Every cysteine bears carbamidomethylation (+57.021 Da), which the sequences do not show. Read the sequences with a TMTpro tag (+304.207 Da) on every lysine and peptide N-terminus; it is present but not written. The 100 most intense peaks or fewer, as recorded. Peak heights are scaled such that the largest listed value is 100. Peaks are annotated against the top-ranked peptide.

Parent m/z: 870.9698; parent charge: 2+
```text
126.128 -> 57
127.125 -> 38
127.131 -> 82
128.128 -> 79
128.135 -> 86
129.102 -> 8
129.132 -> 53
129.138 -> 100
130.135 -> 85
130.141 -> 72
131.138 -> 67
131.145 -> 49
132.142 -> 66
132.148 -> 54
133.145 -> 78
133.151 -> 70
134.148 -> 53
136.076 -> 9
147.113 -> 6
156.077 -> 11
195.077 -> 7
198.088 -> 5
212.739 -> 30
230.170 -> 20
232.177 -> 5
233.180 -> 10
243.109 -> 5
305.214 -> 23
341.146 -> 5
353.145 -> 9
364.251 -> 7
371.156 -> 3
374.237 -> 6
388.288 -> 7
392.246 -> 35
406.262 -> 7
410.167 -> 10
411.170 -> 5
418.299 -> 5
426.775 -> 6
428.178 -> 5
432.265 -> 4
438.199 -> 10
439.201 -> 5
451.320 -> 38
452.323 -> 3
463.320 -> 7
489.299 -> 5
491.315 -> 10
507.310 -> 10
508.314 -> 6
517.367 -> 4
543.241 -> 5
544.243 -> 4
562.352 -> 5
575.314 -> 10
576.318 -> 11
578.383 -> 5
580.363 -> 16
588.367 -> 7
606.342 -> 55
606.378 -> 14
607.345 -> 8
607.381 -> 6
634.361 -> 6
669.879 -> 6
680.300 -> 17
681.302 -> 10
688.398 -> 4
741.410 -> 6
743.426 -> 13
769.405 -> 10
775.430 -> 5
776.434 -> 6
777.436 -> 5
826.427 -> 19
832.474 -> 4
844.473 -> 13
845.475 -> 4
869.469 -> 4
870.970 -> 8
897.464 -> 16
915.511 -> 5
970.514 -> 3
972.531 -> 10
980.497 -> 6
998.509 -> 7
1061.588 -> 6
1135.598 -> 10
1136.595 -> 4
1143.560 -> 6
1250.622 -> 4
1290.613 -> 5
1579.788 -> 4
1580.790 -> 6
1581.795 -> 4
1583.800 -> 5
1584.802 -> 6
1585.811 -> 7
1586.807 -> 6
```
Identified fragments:
mz,ion
126.13,reporter
127.13,reporter
127.13,reporter
128.13,reporter
128.14,reporter
129.13,reporter
129.14,reporter
130.14,reporter
130.14,reporter
131.14,reporter
131.15,reporter
132.14,reporter
132.15,reporter
133.15,reporter
133.15,reporter
134.15,reporter
136.08,imm. Y
305.21,tag ion
364.25,a1
392.25,b1
451.32,y1
452.32,y1 iso1
463.32,a2
491.32,b2
562.35,y2-H2O
580.36,y2
606.34,b3
607.35,b3 iso1
741.41,a4
743.43,y3
769.41,b4
826.43,b5
844.47,y4
845.48,y4 iso1
869.47,a6
870.97,parent^2
897.46,b6
915.51,y5
970.51,a7
972.53,y6
980.50,b7-H2O
998.51,b7
1135.60,y7
1136.60,y7 iso1
1143.56,b8-H2O
1250.62,y8
1290.61,b9
Best candidate: SVDYGATYEK
Assignment confidence: 99%
Other contenders: none found
PTMs: only the fixed ones
Mass error: +1.3 ppm
Bond coverage: 9 of 9
Source protein: VPS10 domain-containing receptor SorCS3 (Sorcs3, D4A2I9)
Protein positions: 230-239
Taxon: Rattus norvegicus
Residues whose order the peaks leave open: none

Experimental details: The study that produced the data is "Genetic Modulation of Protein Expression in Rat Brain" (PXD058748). Sample organism: Rattus norvegicus. Sample details: material: whole brain. Digest: trypsin. Spectra were acquired by HCD fragmentation; the instrument was Orbitrap Fusion.